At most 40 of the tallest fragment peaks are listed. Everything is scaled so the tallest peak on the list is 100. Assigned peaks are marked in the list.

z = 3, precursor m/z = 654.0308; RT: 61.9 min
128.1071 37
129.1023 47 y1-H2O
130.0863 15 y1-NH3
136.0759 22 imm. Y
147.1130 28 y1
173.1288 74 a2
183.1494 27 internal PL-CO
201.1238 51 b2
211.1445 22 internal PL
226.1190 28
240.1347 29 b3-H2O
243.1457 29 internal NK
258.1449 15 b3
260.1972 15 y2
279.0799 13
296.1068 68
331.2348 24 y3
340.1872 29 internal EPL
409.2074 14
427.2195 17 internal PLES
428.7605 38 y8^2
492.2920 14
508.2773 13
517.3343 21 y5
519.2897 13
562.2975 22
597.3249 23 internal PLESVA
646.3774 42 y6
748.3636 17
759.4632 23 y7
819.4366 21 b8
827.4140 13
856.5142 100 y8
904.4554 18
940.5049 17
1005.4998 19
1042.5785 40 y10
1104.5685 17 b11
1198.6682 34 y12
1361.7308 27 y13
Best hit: VTGVNKYGVGEPLESVAIK
Chance of being right: 99%
Next best: none close
Molecular formula: C88H146N22O28 | Precursor neutral mass: 1959.071 Da | Order not shown by the fragments: V1-T2, V4-K6, G10-E11, S15-V16

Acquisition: Species of origin: Homo sapiens. Experimental condition: clinical group: histologically normal; time: fetal; material: heart; extract: basic reversed-phase peptide fractionation; method: basic reversed-phase fractionation, LTQ Orbitrap Elite; fraction: 04. Protease used: trypsin. The spectra were recorded with HCD fragmentation.